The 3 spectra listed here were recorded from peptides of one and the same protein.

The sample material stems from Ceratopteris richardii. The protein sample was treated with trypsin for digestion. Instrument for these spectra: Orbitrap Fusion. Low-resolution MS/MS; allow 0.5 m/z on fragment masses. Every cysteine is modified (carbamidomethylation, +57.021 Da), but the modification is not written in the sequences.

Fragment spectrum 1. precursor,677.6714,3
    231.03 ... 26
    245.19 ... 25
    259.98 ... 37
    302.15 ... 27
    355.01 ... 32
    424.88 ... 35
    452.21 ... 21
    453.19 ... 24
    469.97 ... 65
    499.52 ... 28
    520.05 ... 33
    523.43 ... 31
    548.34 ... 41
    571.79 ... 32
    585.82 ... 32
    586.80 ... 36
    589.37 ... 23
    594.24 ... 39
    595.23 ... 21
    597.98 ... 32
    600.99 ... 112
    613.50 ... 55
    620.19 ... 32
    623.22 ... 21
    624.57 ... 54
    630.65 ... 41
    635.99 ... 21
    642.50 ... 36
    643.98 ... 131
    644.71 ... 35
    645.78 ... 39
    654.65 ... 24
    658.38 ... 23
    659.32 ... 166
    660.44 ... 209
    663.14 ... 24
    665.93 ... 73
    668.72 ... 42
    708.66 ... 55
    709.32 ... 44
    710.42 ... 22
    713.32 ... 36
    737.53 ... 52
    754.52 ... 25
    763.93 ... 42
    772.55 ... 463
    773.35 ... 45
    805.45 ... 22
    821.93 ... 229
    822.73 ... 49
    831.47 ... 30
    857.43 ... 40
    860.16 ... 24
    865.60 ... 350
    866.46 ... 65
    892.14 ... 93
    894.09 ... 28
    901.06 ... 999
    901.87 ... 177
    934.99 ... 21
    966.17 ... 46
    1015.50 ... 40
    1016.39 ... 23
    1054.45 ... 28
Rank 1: TEASVQEDRPIDTTAELR, probability 0.99
Peak labels:
y16(2+): 901.06
y13(2+) or b14(2+): 772.55
y15(2+): 865.60
y14(2+): 821.93
y11(2+): 643.98
y16(3+): 600.99
y16-H2O(2+): 892.14
y9: 1015.50
b3: 302.15
b2: 231.03
y5: 589.37
y7: 805.45

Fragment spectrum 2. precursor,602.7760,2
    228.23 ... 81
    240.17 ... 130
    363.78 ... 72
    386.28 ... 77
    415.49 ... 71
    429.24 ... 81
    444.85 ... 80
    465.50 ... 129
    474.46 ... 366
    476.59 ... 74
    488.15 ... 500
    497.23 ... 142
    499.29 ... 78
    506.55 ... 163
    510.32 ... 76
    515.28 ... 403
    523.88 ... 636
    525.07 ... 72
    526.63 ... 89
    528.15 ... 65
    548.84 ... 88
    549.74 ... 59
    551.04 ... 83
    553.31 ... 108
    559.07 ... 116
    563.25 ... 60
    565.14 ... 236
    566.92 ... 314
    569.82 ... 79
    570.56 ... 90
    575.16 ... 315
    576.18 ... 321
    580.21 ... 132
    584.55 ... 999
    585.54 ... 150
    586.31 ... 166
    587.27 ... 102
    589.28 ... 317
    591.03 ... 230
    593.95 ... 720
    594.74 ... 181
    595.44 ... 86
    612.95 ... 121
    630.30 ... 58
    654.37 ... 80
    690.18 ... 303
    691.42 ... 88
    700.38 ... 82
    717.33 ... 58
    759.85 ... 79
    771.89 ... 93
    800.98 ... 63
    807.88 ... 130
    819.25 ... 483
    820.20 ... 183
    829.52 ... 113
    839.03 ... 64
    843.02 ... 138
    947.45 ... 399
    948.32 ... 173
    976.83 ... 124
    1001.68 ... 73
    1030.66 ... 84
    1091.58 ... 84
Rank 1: ASVQEDSPTDR, probability 0.99
Peak labels:
prec-H2O(2+): 593.95
y9(2+): 523.88
y4: 488.15
y7: 819.25
b5: 515.28
y8: 947.45
y8(2+): 474.46
y5: 575.16
y6: 690.18
y7+i: 820.20
y8+i: 948.32
b5-H2O: 497.23
b3-H2O: 240.17
b4: 386.28
b6: 630.30
b7: 717.33

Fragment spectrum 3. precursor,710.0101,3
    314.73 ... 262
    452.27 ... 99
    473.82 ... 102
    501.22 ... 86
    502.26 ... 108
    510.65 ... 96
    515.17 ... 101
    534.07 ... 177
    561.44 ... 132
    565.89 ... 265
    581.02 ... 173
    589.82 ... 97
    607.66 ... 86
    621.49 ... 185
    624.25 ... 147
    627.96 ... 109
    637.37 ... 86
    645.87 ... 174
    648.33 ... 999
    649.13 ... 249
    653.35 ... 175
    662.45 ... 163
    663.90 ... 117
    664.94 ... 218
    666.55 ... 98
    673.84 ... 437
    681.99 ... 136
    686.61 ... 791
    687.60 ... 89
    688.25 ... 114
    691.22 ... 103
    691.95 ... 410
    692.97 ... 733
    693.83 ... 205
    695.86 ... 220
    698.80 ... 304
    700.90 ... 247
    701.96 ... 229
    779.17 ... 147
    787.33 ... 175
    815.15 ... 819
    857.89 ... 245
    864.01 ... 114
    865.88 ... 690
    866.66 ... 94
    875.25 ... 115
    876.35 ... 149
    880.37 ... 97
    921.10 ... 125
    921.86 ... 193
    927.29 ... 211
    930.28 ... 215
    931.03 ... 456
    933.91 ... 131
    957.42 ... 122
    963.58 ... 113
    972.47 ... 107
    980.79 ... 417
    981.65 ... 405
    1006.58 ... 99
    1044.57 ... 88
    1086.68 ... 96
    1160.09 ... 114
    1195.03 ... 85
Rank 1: APTETGELSAEVEADNPNRK, probability 0.99
Peak labels:
y15(2+): 815.15
y19(3+): 686.61
y16(2+): 865.88
y18(2+): 980.79
y5(2+): 314.73
y17(2+): 930.28
b10: 957.42
b11: 1086.68

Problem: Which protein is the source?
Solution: Uncharacterized protein (KP509_34G055000, A0A8T2QK62).